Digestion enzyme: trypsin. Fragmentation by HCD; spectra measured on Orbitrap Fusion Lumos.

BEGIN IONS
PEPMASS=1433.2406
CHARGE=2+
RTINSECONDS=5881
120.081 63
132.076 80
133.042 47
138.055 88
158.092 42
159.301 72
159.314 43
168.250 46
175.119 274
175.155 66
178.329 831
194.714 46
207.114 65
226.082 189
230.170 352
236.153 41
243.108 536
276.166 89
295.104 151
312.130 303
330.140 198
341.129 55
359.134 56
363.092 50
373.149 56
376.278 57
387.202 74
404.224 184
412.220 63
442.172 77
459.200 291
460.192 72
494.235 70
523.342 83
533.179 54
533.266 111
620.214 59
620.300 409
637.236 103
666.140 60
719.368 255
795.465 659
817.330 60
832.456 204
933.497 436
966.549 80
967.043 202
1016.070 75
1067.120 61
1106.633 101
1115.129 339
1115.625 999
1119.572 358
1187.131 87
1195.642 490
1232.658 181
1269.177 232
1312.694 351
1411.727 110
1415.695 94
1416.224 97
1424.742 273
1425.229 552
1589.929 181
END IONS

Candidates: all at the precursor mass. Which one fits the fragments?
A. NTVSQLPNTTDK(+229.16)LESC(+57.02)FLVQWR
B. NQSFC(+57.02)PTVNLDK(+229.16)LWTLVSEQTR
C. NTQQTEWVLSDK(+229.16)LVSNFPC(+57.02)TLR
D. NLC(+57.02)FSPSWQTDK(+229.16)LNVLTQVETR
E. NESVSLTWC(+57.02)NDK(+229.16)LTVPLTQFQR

B, NQSFC(+57.02)PTVNLDK(+229.16)LWTLVSEQTR.

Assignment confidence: very strong
Assigned peaks:
immonium F	120.081
immonium C(cam)	133.042
y1-NH3	158.092
y1	175.119
b2-NH3	226.082
intact tag	230.170
b2	243.108
y2	276.166
b3-H2O	312.130
b3	330.140
y3-NH3	387.202
y3	404.224
int(PTVN)	412.220
b4-H2O	459.200
y4	533.266
b5-NH3	620.214
y5	620.300
b5	637.236
y6	719.368
y11++	795.465
b7-H2O	817.330
y7	832.456
y8	933.497
y14++	966.549
y15++	1016.070
y17++	1115.129
y9	1119.572
y10	1232.658
precursor-NH3++	1424.742
y11	1589.929